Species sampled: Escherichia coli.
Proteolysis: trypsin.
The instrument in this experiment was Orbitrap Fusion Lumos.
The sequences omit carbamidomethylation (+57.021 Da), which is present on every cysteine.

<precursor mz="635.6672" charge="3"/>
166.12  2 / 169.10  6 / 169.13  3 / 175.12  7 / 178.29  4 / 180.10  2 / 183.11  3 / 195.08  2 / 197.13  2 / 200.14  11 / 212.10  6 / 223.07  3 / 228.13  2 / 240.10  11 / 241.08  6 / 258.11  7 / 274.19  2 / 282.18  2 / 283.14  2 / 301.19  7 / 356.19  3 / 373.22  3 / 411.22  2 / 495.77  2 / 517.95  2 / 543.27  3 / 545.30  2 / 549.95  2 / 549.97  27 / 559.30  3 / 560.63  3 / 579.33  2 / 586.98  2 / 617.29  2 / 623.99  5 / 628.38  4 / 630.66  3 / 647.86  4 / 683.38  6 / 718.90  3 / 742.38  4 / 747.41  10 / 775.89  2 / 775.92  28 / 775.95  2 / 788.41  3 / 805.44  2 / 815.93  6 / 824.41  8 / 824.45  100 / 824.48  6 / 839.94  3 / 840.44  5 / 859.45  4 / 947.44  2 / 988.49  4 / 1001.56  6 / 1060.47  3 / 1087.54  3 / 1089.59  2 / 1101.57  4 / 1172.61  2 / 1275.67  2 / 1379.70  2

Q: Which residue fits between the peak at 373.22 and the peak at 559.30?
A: The observed gap, 186.08, agrees with the residue mass of tryptophan (W), 186.08.

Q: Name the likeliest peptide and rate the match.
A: EQPGGAAHRPVFVWPTR (confidence 99%)

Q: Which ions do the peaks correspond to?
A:
- 169.13: internal PV-CO
- 175.12: y(1)
- 197.13: internal PV
- 212.10: internal PGG
- 240.10: b(2)-H2O
- 241.08: b(2)-NH3
- 258.11: b(2)
- 283.14: internal QPG
- 356.19: y(3)-NH3
- 373.22: y(3)
- 549.97: y(15) 3+
- 559.30: y(4)
- 579.33: y(9) 2+
- 647.86: y(10) 2+
- 683.38: y(11) 2+
- 718.90: y(12) 2+
- 747.41: y(13) 2+
- 775.92: y(14) 2+
- 788.41: y(6)-NH3
- 805.44: y(6)
- 815.93: y(15)-NH3 2+
- 824.45: y(15) 2+
- 1001.56: y(8)